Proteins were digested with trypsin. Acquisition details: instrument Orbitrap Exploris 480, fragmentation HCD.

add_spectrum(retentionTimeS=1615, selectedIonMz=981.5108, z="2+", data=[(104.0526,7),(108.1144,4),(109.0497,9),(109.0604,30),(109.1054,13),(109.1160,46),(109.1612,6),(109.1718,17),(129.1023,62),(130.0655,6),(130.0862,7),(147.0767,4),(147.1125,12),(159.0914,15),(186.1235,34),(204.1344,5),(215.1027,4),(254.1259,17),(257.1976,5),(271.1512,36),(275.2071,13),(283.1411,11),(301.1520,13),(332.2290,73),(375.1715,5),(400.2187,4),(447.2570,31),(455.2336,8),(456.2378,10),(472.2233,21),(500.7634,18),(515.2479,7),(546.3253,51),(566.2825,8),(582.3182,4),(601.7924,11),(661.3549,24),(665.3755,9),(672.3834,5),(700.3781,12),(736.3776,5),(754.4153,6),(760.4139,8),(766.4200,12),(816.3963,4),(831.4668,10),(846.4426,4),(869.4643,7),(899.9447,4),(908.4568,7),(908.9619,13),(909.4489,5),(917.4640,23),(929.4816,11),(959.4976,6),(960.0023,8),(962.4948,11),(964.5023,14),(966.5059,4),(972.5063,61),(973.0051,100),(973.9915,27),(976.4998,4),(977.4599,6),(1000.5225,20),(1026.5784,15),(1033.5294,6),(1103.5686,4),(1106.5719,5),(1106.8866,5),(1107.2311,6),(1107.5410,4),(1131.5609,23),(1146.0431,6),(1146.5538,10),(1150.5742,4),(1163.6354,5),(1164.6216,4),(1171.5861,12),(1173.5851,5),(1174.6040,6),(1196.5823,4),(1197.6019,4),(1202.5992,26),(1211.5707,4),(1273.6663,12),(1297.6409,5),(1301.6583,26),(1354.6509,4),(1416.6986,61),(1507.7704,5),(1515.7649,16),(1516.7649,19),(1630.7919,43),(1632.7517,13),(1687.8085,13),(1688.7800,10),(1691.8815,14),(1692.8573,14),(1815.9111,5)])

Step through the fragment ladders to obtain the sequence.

The precursor's neutral mass is 1961.007 Da, given m/z 981.5108 and charge 2+.

y-ion series, C-terminus onward, starting at 19.018 (water plus a proton):
y1 147.1125: +128.0947 = K
y2 275.2071: +128.0946 = K
y3 332.2290: +57.0219 = G
y4 447.2570: +115.0280 = D
y5 546.3253: +99.0683 = V
y6 661.3549: +115.0296 = D
y7 760.4139: +99.0590 = V
y8 831.4668: +71.0529 = A
y9 962.4948: +131.0280 = M
y10 1033.5294: +71.0346 = A
y11 1196.5823: +163.0529 = Y
y12 1297.6409: +101.0586 = T
y14 1507.7704: +210.1295 = maybe L/I + P; order not shown
Mass difference, last y ion to MH+: 454.24 = a gap (residues unknown)

The b ions, taken from the N-terminus, build up from a proton (1.007):
b2 271.1512: +270.1439 = maybe N + R; order not shown
b4 455.2336: +184.0824 = maybe P + S; order not shown
b6 665.3755: +210.1419 = maybe L/I + P; order not shown
b7 766.4200: +101.0445 = T
b8 929.4816: +163.0616 = Y
b9 1000.5225: +71.0409 = A
b10 1131.5609: +131.0384 = M
b11 1202.5992: +71.0383 = A
b12 1301.6583: +99.0591 = V
b13 1416.6986: +115.0403 = D
b14 1515.7649: +99.0663 = V
b15 1630.7919: +115.0270 = D
b16 1687.8085: +57.0166 = G
b17 1815.9111: +128.1026 = K
Last b ion to whole peptide (MH+, less water): 128.09 = K

So far the sequence reads <270.1439><184.0824><210.1419>TYAMAVDVDGKK, with masses in place of the unread parts.

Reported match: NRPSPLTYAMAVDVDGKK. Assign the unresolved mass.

270.1439: NR, 270.144 by calculation
184.0824: PS, 184.085 by calculation
210.1419: PL, 210.137 by calculation
The peptide's calculated mass is 1961.004 Da.

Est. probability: 0.99
Labelled peaks:
104.0526	immonium M
129.1023	y1-H2O
130.0862	y1-NH3
147.1125	y1
186.1235	int GK
215.1027	int VD
254.1259	b2-NH3
257.1976	y2-H2O
271.1512	b2
275.2071	y2
301.1520	int DGK
332.2290	y3
400.2187	int VDGK
447.2570	y4
455.2336	b4
500.7634	b9++
546.3253	y5
566.2825	b10++
661.3549	y6
665.3755	b6
760.4139	y7
766.4200	b7
831.4668	y8
846.4426	y16++
899.9447	b17-NH3++
908.4568	b17++
908.9619	b17++ isotope
929.4816	b8
962.4948	y9
972.5063	precursor-H2O++
973.0051	precursor-NH3++
1000.5225	b9
1033.5294	y10
1103.5686	a10
1131.5609	b10
1174.6040	a11
1196.5823	y11
1202.5992	b11
1273.6663	a12
1297.6409	y12
1301.6583	b12
1416.6986	b13
1507.7704	y14
1515.7649	b14
1516.7649	b14 isotope
1630.7919	b15
1687.8085	b16
1691.8815	y16
1815.9111	b17